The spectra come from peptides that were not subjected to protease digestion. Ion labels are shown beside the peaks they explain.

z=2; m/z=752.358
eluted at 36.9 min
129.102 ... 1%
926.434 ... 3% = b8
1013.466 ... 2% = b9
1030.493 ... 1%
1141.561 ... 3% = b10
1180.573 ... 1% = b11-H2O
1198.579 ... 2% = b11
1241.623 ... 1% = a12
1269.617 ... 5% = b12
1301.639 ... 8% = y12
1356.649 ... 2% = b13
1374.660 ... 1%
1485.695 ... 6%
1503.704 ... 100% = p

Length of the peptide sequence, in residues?
The peptide has 14 residues.

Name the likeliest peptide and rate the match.
1) SDGSYRIFSKGASE | 99%